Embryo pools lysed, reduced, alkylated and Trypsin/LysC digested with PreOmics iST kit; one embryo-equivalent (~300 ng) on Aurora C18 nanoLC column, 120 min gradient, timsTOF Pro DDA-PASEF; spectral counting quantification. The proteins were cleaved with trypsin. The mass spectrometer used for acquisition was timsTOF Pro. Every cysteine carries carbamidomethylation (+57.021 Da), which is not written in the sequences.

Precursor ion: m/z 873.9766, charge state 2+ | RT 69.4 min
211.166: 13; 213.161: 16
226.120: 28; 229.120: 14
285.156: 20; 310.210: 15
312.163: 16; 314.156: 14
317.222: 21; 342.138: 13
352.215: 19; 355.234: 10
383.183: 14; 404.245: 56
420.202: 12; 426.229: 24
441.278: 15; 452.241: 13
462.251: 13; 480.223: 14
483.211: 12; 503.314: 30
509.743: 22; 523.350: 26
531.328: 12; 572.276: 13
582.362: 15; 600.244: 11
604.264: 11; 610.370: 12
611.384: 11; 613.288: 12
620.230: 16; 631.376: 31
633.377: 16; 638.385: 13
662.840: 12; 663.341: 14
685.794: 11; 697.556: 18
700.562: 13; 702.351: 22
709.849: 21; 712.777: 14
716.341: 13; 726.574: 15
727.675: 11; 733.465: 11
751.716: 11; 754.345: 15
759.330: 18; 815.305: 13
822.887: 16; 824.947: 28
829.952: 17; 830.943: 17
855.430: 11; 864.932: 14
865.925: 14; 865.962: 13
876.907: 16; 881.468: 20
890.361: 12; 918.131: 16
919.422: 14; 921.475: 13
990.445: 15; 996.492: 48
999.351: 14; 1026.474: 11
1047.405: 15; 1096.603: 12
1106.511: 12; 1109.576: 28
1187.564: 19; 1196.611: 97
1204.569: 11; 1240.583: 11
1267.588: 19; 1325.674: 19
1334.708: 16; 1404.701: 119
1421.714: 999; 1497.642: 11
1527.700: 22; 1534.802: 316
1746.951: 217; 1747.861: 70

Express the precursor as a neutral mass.
Computed: 1745.939 Da. Method: (m/z − 1.00728) × 2.

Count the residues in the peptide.
It has 16 residues.

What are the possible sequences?
VILPQSLDSYQVSVAK [0.99]

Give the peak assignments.
mz,ion
1421.71,y13
1534.80,y14
1746.95,precursor
1404.70,y13-NH3
1196.61,y11
404.25,y4
996.49,y9
631.38,y6
503.31,y5
1109.58,y10
702.35,y13-H2O^2+
317.22,y3
881.47,y8
213.16,b2
663.34,y12^2+ isotope
638.39,b6
662.84,y12^2+
733.47,b7-H2O

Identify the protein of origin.
Adhesion G protein-coupled receptor G6 (ADGRG6, A0A3Q1MTZ4), residues 157 to 172.

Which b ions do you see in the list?
b2 and b6.

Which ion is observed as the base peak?
m/z 1421.714, ion y13, the last 13 residues (PQSLDSYQVSVAK), charge 1+.

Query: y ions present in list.
y3, y4, y5, y6, y8, y9, y10, y11, y12, y13 and y14.